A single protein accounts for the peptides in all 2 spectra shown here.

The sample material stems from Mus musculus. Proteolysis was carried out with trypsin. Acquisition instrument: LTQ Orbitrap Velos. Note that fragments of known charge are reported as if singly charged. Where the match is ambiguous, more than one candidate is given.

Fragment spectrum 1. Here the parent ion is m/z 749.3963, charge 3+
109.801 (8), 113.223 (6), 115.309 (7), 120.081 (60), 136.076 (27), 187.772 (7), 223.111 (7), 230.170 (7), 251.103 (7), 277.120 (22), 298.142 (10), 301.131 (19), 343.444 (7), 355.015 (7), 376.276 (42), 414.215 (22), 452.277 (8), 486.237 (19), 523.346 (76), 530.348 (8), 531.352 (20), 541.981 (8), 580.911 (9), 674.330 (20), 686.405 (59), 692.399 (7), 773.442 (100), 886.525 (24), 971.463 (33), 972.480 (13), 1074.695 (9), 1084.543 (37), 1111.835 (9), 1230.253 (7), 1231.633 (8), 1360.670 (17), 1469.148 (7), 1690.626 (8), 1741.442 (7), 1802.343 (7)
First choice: YHLPYPEAIFEISYFK(tmt) (confidence 0.99)
Peak annotations:
120.081 → immonium F
136.076 → immonium Y
230.170 → cleaved tag
251.103 → int SY
277.120 → int FE
298.142 → int PEA
301.131 → b2
376.276 → y1
414.215 → b3
486.237 → b8²⁺
523.346 → y2
674.330 → b5
686.405 → y3
773.442 → y4
886.525 → y5
971.463 → b8
1084.543 → b9
1231.633 → b10
1360.670 → b11

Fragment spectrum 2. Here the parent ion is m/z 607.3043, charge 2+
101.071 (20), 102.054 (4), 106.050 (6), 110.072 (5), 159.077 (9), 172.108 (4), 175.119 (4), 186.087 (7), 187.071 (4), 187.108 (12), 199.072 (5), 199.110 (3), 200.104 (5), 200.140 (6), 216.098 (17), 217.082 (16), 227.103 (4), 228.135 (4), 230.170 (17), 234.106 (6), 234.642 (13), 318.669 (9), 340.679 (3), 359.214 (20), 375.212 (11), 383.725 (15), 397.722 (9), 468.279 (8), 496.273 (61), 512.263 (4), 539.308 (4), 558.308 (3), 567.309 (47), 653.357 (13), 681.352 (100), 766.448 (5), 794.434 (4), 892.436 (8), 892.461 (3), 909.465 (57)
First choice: (tmt)-EHANIDAQS (confidence 0.99)
Peak annotations:
101.071 → immonium Q
102.054 → immonium E
106.050 → y1
110.072 → immonium H
159.077 → int DA-CO
172.108 → int AQ-CO
186.087 → int AN
187.071 → int DA
200.104 → int AQ
200.140 → int NI-CO
216.098 → y2-H2O
217.082 → y2-NH3
228.135 → int NI
230.170 → cleaved tag
234.106 → y2
359.214 → b1
397.722 → b5²⁺
468.279 → a2
496.273 → b2
567.309 → b3
653.357 → a4
681.352 → b4
794.434 → b5
892.436 → b6-NH3
909.465 → b6

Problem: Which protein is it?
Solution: NAD-dependent protein deacetylase sirtuin-2 (Sirt2, Q8VDQ8).

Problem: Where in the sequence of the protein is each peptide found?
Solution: YHLPYPEAIFEISYFK (110-125), EHANIDAQS (348-356).

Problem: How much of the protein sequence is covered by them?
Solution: 6% coverage, from 25 of 389 residues.